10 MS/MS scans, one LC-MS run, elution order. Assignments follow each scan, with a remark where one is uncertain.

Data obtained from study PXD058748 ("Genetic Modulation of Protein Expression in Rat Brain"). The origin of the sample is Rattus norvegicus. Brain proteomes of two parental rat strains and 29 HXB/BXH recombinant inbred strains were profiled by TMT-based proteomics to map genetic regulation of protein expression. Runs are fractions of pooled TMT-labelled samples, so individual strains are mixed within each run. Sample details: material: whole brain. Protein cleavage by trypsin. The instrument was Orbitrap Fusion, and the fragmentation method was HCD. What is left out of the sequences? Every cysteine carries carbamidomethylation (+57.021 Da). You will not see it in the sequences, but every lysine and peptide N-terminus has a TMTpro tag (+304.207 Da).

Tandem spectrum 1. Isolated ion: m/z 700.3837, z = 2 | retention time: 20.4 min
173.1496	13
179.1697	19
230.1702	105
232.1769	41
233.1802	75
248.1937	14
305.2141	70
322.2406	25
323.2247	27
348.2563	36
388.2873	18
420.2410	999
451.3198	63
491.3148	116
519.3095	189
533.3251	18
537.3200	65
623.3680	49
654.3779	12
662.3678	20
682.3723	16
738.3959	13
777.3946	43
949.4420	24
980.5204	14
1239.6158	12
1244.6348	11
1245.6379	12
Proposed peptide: DIEDGDK (leaning, 80%); or something else (doubtful, 20%)
Neutral mass: 1398.753 Da
Peak identities: b1+ 420.2410; tag ion 305.2141; y1+ 451.3198; y3+ 623.3680; b4+ 777.3946; b6+ 949.4420; b3+ 662.3678; b2+ 533.3251; y6+ 980.5204; y4+ 738.3959

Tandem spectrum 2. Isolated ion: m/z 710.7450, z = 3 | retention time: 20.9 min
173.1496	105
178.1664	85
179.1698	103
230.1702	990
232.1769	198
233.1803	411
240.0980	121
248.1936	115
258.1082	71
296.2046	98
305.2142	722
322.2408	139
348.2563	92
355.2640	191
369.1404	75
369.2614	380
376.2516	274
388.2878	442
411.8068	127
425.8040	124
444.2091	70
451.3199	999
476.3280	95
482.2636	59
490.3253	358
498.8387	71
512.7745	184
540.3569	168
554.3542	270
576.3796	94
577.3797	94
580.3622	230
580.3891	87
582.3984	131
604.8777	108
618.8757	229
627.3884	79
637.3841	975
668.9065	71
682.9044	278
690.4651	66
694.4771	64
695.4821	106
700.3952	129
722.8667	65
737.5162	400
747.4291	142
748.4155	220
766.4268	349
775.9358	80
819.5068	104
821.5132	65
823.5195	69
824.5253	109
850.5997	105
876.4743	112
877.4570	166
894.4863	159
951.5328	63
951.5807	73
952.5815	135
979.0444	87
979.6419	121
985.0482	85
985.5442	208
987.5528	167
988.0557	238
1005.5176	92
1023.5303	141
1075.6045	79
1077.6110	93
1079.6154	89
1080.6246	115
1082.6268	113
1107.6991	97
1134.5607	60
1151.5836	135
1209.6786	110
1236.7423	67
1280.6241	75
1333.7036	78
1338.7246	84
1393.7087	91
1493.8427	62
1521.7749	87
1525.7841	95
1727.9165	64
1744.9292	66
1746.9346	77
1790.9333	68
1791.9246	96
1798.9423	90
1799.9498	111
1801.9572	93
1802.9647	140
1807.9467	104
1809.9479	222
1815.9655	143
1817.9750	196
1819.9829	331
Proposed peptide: KLEQEQEGEK (confident, 99%)
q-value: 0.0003 | Protein: Beta-adducin (Add2, Q05764) | Neutral mass: 2129.213 Da | Residues the ladder does not order: none
Peak identities: y1+ 451.3199; y3+ 637.3841; tag ion 305.2142; b1+ 737.5162; b1++ 369.2614; b3++ 490.3253; y4+ 766.4268; b6++ 682.9044; b4++ 554.3542; y2+ 580.3622; b5++ 618.8757; y4-H2O+ 748.4155; y5-NH3+ 877.4570; y5+ 894.4863; b7++ 747.4291; y6+ 1023.5303; y7+ 1151.5836; b2++ 425.8040; b3+ 979.6419; y5-H2O+ 876.4743; b2+ 850.5997; b4+ 1107.6991; y6-H2O+ 1005.5176; y9+ 1393.7087; b8++ 775.9358; y8+ 1280.6241; b5+ 1236.7423; b7+ 1493.8427; y7-NH3+ 1134.5607

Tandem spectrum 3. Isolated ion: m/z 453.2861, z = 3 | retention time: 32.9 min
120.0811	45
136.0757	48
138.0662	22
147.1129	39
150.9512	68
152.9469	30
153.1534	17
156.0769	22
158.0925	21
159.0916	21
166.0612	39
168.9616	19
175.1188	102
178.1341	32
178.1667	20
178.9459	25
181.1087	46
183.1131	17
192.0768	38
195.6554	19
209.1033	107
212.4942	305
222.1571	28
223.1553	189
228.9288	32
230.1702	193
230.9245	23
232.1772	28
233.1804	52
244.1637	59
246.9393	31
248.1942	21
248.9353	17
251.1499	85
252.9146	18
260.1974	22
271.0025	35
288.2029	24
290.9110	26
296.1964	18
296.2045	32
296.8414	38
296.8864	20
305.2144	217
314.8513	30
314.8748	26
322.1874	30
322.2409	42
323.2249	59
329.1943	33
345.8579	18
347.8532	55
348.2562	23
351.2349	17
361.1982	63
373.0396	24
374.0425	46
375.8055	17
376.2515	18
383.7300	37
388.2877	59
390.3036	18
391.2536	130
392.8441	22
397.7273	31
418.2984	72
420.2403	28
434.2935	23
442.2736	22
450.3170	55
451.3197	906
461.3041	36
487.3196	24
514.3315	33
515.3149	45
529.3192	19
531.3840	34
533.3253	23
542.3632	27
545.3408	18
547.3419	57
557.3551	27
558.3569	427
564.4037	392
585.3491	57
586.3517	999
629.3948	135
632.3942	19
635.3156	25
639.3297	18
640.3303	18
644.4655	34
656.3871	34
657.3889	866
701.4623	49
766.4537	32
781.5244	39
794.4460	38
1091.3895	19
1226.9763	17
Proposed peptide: no reliable match
Neutral mass: 1356.836 Da

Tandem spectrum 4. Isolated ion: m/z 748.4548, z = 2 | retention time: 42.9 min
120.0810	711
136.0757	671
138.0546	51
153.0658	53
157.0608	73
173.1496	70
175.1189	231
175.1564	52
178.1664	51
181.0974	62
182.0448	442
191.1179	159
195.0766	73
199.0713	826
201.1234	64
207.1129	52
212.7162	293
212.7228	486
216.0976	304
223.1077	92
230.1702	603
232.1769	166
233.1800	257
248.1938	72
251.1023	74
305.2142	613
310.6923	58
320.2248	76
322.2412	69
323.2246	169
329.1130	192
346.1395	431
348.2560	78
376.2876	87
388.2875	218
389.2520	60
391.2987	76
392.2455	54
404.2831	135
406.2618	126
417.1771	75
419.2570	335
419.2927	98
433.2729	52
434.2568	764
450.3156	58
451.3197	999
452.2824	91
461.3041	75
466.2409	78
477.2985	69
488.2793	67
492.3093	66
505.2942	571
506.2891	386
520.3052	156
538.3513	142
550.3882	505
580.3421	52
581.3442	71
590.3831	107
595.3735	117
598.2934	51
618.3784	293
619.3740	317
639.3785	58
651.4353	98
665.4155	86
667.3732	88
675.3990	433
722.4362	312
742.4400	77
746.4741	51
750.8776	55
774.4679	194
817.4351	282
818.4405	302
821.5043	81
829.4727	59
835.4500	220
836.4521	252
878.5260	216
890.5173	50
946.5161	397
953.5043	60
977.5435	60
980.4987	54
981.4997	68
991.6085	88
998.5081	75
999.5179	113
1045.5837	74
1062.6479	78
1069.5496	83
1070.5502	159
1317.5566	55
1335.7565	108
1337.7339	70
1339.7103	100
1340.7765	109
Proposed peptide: EALRPSSK (leaning, 70%); or something else (doubtful, 30%)
Neutral mass: 1494.895 Da
Peak identities: y1+ 451.3197; b1+ 434.2568; tag ion 305.2142; b2+ 505.2942; y4+ 722.4362; b3+ 618.3784; y2+ 538.3513; a1+ 406.2618; a3+ 590.3831; y7+ 1062.6479; a2+ 477.2985

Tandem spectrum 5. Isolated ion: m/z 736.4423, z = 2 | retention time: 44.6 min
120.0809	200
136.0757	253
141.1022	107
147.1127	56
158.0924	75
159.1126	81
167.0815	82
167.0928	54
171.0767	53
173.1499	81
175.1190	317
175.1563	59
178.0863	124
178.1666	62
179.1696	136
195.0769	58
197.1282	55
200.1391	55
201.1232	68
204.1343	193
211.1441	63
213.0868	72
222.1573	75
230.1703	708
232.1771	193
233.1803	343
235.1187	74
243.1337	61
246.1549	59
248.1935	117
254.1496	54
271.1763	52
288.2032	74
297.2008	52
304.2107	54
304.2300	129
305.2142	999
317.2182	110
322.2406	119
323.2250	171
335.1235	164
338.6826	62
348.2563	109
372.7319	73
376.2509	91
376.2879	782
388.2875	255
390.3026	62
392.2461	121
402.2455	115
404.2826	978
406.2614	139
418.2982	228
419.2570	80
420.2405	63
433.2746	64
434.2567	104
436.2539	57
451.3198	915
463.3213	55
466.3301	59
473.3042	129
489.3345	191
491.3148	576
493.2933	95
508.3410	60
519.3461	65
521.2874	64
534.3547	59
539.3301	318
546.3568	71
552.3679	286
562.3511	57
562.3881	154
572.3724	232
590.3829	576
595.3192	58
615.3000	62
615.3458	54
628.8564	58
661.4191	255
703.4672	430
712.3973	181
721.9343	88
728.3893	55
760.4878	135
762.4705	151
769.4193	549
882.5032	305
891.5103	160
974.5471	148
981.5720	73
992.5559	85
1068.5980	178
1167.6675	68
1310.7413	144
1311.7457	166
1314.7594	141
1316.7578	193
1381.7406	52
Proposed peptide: VSVLGCTK (confident, 99%)
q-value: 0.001 | Neutral mass: 1470.870 Da | Residues the ladder does not order: none
Peak identities: tag ion 305.2142; b1+ 404.2826; y1+ 451.3198; a1+ 376.2879; b2+ 491.3148; b3+ 590.3829; y4+ 769.4193; b4+ 703.4672; y5+ 882.5032; y2+ 552.3679; b3-H2O+ 572.3724; y3+ 712.3973; y7+ 1068.5980; a3+ 562.3881; b5+ 760.4878; b2-H2O+ 473.3042; y6+ 981.5720; y2-H2O+ 534.3547; a2+ 463.3213

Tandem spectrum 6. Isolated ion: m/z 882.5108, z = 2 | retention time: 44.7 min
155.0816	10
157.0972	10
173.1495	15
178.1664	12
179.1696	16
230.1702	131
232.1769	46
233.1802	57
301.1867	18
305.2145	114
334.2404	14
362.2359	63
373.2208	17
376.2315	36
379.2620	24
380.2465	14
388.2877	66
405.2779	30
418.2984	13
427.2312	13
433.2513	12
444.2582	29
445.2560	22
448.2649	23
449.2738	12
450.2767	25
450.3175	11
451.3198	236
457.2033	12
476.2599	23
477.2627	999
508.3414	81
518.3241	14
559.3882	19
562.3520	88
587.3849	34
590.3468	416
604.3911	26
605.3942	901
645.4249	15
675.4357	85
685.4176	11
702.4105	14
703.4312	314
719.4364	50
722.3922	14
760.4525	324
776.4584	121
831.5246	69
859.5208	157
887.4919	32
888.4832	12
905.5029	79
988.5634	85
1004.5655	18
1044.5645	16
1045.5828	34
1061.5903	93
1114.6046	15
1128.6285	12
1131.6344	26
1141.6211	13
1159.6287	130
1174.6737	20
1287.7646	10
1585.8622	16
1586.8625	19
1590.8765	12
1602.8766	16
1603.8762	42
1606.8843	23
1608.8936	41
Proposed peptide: GDIIGVEGNPGK (confident, 99%)
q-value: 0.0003 | Neutral mass: 1763.007 Da | Residues the ladder does not order: none
Peak identities: b2+ 477.2627; y3+ 605.3942; b3+ 590.3468; b5+ 760.4525; b4+ 703.4312; y1+ 451.3198; b6+ 859.5208; b9+ 1159.6287; y5+ 776.4584; tag ion 305.2145; y8+ 1061.5903; a3+ 562.3520; a4+ 675.4357; b7+ 988.5634; y2+ 508.3414; y6+ 905.5029; a6+ 831.5246; b1+ 362.2359; y4+ 719.4364; y3-H2O+ 587.3849; b8+ 1045.5828; y6-H2O+ 887.4919; a9+ 1131.6344; y9+ 1174.6737; y7+ 1004.5655; y8-NH3+ 1044.5645; y4-NH3+ 702.4105; a1+ 334.2404; b9-H2O+ 1141.6211; b4-H2O+ 685.4176; int PG 155.0816; y10+ 1287.7646; int GV 157.0972

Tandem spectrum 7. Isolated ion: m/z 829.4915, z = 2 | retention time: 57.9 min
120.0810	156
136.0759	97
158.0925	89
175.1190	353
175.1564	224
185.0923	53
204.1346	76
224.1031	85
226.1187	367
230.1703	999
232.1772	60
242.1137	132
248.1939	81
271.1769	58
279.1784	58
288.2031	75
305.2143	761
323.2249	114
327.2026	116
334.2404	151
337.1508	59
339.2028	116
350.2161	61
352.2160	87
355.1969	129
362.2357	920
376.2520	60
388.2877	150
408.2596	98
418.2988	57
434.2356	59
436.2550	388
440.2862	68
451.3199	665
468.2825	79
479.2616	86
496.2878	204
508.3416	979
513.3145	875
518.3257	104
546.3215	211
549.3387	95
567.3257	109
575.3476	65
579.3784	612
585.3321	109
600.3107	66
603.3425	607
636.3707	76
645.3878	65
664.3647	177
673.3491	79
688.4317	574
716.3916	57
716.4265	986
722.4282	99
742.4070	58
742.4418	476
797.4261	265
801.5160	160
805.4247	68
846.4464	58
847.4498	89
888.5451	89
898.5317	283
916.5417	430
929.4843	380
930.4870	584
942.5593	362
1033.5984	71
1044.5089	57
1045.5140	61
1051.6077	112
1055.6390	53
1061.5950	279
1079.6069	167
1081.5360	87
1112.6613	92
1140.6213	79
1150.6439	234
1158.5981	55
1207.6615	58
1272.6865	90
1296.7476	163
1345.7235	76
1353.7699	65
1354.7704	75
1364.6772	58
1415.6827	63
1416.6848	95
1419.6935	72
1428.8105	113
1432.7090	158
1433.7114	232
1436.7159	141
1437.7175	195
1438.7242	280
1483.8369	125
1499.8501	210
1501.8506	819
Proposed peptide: GPSGLLSYAGK (confident, 99%)
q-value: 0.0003 | Protein: NADH-cytochrome b5 reductase 1 (Cyb5r1, Q5EB81) | Neutral mass: 1656.968 Da | Residues the ladder does not order: P2-S3, L6-S7
Peak identities: b5+ 716.4265; y2+ 508.3416; b1+ 362.2357; tag ion 305.2143; y1+ 451.3199; y3+ 579.3784; b4+ 603.3425; a5+ 688.4317; y4+ 742.4418; b7+ 916.5417; y6+ 942.5593; b7-H2O+ 898.5317; b8-H2O+ 1061.5950; b9+ 1150.6439; b3+ 546.3215; b8+ 1079.6069; y10+ 1296.7476; a1+ 334.2404; int PSG 242.1137; int PSGL 355.1969; a8+ 1051.6077; b4-H2O+ 585.3321; a3+ 518.3257; imm(Y) 136.0759; y8+ 1112.6613; a7+ 888.5451; int PSG-H2O 224.1031; int PSGLL 468.2825; a4+ 575.3476; b10+ 1207.6615; y7+ 1055.6390

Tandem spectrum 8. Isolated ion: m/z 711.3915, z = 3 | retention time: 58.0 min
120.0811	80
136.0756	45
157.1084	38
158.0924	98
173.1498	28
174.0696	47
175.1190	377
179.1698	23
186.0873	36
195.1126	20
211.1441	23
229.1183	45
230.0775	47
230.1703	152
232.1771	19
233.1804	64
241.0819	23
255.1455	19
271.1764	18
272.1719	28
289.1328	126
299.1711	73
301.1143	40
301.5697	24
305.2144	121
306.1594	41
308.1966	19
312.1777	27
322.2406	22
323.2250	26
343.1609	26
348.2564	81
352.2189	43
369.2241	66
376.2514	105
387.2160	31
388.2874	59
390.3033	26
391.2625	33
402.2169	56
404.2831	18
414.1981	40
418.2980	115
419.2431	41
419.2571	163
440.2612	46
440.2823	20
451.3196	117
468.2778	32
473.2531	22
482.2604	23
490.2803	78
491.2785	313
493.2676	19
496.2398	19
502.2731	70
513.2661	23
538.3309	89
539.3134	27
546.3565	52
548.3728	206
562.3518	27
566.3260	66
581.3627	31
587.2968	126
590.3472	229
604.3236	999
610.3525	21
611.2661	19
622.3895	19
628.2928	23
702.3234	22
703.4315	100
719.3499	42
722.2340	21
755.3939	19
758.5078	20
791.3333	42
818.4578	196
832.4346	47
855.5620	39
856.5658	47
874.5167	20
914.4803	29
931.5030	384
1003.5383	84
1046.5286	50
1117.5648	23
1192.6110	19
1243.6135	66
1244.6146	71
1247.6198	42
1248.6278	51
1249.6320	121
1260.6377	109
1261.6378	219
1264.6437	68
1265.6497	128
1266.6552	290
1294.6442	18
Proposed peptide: ADVLDNALM(+15.99)RPGRLDR (fairly confident, 90%)
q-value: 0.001 | Protein: Mitochondrial inner membrane m-AAA protease component paraplegin (Spg7, Q7TT47) | Neutral mass: 2131.153 Da | Residues the ladder does not order: N6-A7, L8-D15
Peak identities: y1+ 175.1190; b2+ 491.2785; b3+ 590.3472; b5+ 818.4578; tag ion 305.2144; b1+ 376.2514; b4+ 703.4315; y1-NH3+ 158.0924; b7+ 1003.5383; a1+ 348.2564; int NAL 299.1711; int LDNA 414.1981; int DNA 301.1143; y1-H2O+ 157.1084; a3+ 562.3518; int LDN 343.1609

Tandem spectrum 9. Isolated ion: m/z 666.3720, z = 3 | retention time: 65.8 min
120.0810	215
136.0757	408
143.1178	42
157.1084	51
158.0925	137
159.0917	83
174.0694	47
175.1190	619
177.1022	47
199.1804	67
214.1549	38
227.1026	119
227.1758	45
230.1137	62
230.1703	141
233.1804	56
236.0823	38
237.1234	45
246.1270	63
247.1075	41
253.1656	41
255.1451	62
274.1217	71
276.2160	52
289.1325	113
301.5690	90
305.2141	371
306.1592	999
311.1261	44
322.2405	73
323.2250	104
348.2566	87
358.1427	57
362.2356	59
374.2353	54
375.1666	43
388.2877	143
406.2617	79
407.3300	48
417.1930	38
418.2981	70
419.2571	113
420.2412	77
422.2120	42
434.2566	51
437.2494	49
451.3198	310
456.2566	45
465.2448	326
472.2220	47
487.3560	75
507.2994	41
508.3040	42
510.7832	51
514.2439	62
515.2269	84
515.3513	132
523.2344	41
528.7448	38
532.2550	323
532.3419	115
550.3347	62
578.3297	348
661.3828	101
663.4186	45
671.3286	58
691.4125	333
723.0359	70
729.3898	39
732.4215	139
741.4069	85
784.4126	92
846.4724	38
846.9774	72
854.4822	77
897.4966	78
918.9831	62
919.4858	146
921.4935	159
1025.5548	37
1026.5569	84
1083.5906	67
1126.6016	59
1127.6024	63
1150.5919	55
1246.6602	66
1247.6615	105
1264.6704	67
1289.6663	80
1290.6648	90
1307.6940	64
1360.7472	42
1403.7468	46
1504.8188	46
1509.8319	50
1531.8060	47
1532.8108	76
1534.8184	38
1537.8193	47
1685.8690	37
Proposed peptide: CLIYTQILRPEMR (confident, 98%)
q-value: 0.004 | Protein: ADP-ribosyl cyclase/cyclic ADP-ribose hydrolase 1 (Cd38, Q64244) | Neutral mass: 1996.094 Da | Residues the ladder does not order: T5-Q6, I7-R9, P10-E11
Peak identities: y2+ 306.1592; y1+ 175.1190; imm(Y) 136.0757; tag ion 305.2141; b2+ 578.3297; b3+ 691.4125; b1+ 465.2448; y4+ 532.2550; y1-NH3+ 158.0925; int PE 227.1026; y2-NH3+ 289.1325; y6-NH3+ 784.4126; y10-NH3+ iso1 1290.6648; y4-NH3+ 515.2269; y10-NH3+ 1289.6663; y7-NH3+ 897.4966; b4+ 854.4822; b11++ iso1 846.9774; int LI-CO 199.1804; b6+ 1083.5906; y9-NH3+ iso1 1127.6024; int TQ 230.1137; y4-H2O+ 514.2439; a2+ 550.3347; y9-NH3+ 1126.6016; y5-NH3+ 671.3286; int PEM 358.1427; y1-H2O+ 157.1084; a1+ 437.2494; int LI 227.1758; a3+ 663.4186; b11++ 846.4724; y3-H2O+ 417.1930; y8-NH3+ 1025.5548

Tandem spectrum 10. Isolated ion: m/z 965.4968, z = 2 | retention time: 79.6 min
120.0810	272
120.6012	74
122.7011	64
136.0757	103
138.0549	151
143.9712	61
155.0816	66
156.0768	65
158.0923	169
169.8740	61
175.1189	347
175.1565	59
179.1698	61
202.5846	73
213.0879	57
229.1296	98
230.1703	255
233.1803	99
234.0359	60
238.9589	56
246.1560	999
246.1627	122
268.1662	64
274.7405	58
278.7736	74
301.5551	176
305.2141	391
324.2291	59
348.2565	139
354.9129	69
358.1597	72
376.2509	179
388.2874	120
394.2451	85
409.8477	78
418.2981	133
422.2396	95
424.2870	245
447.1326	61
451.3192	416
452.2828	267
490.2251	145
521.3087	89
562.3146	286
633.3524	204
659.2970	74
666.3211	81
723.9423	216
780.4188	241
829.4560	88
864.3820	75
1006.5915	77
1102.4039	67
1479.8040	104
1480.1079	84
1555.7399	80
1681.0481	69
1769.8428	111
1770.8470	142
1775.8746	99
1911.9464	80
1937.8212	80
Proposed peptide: AGEAFIIFATDEDAR (fairly confident, 95%)
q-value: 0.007 | Neutral mass: 1928.979 Da | Residues the ladder does not order: G2-E3, F8-D11, E12-D13
Peak identities: y2+ 246.1560; tag ion 305.2141; y1+ 175.1189; b3+ 562.3146; imm(F) 120.0810; b5+ 780.4188; b4+ 633.3524; b1+ 376.2509; y1-NH3+ 158.0923; y4+ 490.2251; a1+ 348.2565; y2-NH3+ 229.1296; int FIIF 521.3087; b7+ 1006.5915